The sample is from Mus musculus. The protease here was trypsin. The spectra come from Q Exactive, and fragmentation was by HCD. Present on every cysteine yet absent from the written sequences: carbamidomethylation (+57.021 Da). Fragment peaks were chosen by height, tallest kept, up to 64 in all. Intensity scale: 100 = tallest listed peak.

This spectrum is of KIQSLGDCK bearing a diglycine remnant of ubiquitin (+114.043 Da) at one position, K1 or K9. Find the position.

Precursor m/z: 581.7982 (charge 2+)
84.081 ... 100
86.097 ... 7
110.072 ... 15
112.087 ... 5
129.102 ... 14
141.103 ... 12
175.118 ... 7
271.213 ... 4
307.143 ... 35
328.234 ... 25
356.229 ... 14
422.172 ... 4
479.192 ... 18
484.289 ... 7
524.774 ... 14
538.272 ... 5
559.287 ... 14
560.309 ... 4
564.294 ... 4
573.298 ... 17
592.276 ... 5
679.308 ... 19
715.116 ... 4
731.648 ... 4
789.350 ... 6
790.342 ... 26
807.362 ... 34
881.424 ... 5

There is a fit between y2 at 307.143, y6 at 679.308 and y7 at 807.362 and K1, and none between y2 at 307.143, y6 at 679.308 and y7 at 807.362 and K9. The modification is assigned to K1: K(gg)IQSLGDCK.

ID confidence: 0.99
Fragment assignments:
- 84.081: Imm-K-NH3
- 86.097: Imm-L/I
- 129.102: y1-H2O
- 307.143: y2
- 328.234: a2
- 356.229: b2
- 422.172: y3
- 479.192: y4
- 484.289: b3
- 592.276: y5
- 679.308: y6
- 789.350: y7-H2O
- 790.342: y7-NH3
- 807.362: y7